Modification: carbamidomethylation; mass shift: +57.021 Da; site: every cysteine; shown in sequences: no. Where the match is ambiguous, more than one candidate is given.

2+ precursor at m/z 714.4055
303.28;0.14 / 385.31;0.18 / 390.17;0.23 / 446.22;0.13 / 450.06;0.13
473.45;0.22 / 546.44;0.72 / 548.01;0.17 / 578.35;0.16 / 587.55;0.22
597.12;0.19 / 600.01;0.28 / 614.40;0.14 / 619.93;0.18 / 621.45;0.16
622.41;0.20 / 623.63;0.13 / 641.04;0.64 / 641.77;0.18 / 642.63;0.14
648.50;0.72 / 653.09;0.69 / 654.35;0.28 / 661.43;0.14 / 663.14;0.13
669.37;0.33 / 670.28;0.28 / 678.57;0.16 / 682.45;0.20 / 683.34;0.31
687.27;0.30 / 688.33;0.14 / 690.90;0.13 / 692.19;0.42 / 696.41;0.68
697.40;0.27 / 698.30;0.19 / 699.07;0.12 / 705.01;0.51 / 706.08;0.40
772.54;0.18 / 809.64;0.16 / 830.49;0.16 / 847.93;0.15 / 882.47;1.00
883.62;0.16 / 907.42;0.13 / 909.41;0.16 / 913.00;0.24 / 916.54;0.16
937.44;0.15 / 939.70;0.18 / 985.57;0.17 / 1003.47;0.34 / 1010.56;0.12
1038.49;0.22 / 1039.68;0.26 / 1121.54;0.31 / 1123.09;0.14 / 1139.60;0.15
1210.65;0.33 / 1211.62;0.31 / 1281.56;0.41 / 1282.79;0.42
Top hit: AIAAGLRNDGVTAAK
Confidence: secure, 99%
Chemical formula: C60H106N20O20; Explained intensity: 28%; Source protein: fructose-bisphosphatase (1F7.270, Q586C9); Protein positions: 38-52; Species: Trypanosoma brucei; Neutral mass: 1426.796 Da
Identified fragments: 882.47: b9 | 546.44: y6 | 705.01: parent-H2O^2 | 1281.56: b14 | 1210.65: b13 | 1121.54: b12-H2O | 1211.62: b13 M+1 | 390.17: y4 | 1038.49: b11 | 622.41: y13^2 | 883.62: b9 M+1 | 1139.60: b12 | 661.43: y7

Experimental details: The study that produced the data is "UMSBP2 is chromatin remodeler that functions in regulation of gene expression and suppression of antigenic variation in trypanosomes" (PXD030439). The analysed material came from Trypanosoma brucei. Conditions of this sample: material: cell lysate; treatment: affinity pull-down with TbUMSBP2 bait; extract: high-salt eluate, SDS-PAGE gel band, tryptic digest. The peptides come from proteins digested with trypsin. Instrument: LTQ Orbitrap, CID. Low-resolution MS/MS; allow 0.5 m/z on fragment masses.